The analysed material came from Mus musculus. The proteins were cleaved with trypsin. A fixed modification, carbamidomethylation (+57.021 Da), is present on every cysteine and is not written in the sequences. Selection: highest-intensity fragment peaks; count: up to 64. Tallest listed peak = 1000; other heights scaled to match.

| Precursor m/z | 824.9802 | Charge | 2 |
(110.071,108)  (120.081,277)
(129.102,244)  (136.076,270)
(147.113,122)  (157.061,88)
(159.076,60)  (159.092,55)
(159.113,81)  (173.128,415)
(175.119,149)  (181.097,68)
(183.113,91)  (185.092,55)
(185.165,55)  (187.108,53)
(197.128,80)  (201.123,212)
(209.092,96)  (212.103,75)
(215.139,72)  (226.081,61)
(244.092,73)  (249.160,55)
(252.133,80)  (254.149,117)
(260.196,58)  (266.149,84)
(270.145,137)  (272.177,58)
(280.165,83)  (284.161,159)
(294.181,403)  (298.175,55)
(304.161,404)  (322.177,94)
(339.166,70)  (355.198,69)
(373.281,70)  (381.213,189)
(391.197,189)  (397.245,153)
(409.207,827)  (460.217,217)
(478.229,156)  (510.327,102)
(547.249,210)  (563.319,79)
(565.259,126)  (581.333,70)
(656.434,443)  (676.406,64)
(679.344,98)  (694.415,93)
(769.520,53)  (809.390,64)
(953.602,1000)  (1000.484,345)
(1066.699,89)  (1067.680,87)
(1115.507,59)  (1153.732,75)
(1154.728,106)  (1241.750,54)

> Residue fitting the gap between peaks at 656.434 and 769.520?
The step is 113.086; leucine or isoleucine (L/I) has residue mass 113.084 and matches it.

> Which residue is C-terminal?
The residue is lysine (K).

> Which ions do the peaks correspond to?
{"y1 +K": 147.113, "y2 +L": 260.196, "y3 +L": 373.281, "y6 +PSV": 656.434, "y7 +L": 769.520, "y9 +PS": 953.602, "y11 +SL": 1153.732, "b2 +[Gln->pyro-Glu]-QP": 209.092, "b3 +L": 322.177, "b4 +S": 409.207, "y1-H2O": 129.102, "b3-H2O": 304.161, "b4-H2O": 391.197, "b5-H2O": 478.229, "b6-H2O": 565.259, "a2": 181.097, "a3": 294.181, "a4": 381.213, "int. SV-CO": 159.113, "int. LS-CO": 173.128, "int. LS-H2O": 183.113, "int. PS": 185.092, "int. SV": 187.108, "int. LS": 201.123, "int. PSV-H2O": 266.149, "int. PLS-H2O": 280.165, "int. PSV": 284.161, "int. PLS": 298.175, "int. LPSV": 397.245, "int. PSVLL": 510.327, "int. PSLPSV": 581.333, "y11 13C": 1154.728}

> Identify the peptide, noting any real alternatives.
[Gln->pyro-Glu]-QPLSSSLPSLPSVLLK, 99%

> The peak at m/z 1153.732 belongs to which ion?
m/z 1153.732 is assigned as y11, that is, the last 11 residues (SLPSLPSVLLK), charge 1+.